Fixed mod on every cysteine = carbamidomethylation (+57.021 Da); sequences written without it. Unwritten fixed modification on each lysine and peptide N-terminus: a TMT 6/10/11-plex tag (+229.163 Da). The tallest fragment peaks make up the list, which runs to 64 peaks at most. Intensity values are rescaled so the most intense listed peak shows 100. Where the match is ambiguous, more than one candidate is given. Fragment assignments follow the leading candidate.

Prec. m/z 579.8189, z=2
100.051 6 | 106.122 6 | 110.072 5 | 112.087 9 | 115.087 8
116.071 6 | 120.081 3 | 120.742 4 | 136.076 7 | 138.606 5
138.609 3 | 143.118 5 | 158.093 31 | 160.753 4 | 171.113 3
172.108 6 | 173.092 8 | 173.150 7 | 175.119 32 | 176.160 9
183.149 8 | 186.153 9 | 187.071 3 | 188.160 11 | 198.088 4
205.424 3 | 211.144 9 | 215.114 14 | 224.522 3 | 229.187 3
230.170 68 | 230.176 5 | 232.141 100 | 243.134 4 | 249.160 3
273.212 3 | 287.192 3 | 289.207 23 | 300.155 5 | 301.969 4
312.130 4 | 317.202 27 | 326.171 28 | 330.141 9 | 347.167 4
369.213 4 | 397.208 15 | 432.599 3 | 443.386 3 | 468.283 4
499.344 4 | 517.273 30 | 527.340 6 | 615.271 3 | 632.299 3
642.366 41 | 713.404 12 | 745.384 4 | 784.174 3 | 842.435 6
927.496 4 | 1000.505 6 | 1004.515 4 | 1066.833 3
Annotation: y1 +R (175.119); y2 +G (232.141); y3 +D (347.167); y5 +AV (517.273); y6 +D (632.299); y7 +L (745.384); y8 +P (842.435); b1 +S (317.202); b3 +PL (527.340); b4 +D (642.366); b5 +A (713.404); b7 +VD (927.496); y1-NH3 (158.093); y2-NH3 (215.114); y3-NH3 (330.141); y6-NH3 (615.271); a1 (289.207); a3 (499.344); internal-AV-CO (143.118); internal-AV (171.113); internal-PL-CO (183.149); internal-DA (187.071); internal-PL (211.144); internal-LDA (300.155); internal-PLD (326.171); internal-PLDA (397.208); imm(R-NH3) (112.087); whole tag (230.170)
Shortlist:
1. SPLDAVDGR 0.99
Monoisotopic mass: 1157.6243 Da
Precursor error: -0.9 ppm
Backbone bonds with an ion: 8 of 8
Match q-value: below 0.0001
Observed mass: 1157.623 Da
Residues whose order the peaks leave open: none

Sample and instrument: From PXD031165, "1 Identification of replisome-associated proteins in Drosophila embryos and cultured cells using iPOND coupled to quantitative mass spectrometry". The sample was obtained from Drosophila melanogaster. Recorded for this sample: material: whole embryos; time: 3-5 h after egg laying (post-MZT); extract: iPOND streptavidin pull-down of EdU-labelled nascent chromatin; multiplexed conditions: EdU pulse and thymidine chase replicates. The digest was prepared with trypsin. MS2 fragmentation method: HCD.